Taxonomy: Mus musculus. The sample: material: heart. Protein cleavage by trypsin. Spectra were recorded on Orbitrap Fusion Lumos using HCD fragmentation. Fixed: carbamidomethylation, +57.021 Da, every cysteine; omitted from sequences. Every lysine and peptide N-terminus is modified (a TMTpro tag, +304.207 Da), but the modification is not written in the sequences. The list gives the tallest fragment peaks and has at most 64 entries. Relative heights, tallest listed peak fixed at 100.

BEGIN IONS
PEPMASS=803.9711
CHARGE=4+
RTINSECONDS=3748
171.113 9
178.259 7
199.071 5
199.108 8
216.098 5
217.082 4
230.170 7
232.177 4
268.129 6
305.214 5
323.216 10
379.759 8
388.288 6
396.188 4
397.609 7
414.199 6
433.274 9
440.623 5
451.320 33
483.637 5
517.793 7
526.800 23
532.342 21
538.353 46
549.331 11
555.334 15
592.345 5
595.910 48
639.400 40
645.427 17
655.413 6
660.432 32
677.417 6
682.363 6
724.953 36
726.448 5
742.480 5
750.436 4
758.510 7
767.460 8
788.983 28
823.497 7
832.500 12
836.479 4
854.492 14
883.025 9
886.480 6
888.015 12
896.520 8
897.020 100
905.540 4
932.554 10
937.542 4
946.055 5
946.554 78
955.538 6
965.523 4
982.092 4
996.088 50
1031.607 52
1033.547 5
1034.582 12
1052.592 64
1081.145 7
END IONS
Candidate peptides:
- QVLLKEEQSEVVAVPTSQTSK - 0.99
Mods: only the fixed ones
Molecular formula: C123[13C]21H245N29[15N]6O45
Explained intensity: 82%
Cleavages seen: 20 of 20
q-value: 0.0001
Protein match: Titin (Ttn, A2ASS6)
Position in protein: 4002-4022
Organism: Mus musculus
Order not fixed by the main ion series: none
Fragment matches:
- 451.320: y1
- 538.353: y2
- 639.400: y3
- 767.460: y4
- 854.492: y5
- 955.538: y6
- 1052.592: y7
- 526.800: y7++
- 433.274: b1
- 532.342: b2
- 645.427: b3
- 758.510: b4
- 595.910: b5++
- 660.432: b6++
- 724.953: b7++
- 788.983: b8++
- 832.500: b9++
- 897.020: b10++
- 946.554: b11++
- 996.088: b12++
- 1031.607: b13++
- 1081.145: b14++
- 750.436: y4-NH3
- 836.479: y5-H2O
- 1034.582: y7-H2O
- 517.793: y7-H2O++
- 823.497: b9-H2O++
- 888.015: b10-H2O++
- 171.113: internal VA
- 199.071: internal SE-H2O
- 199.108: internal PT
- 216.098: internal QS
- 217.082: internal SE
- 414.199: internal PTSQ
- 305.214: tag ion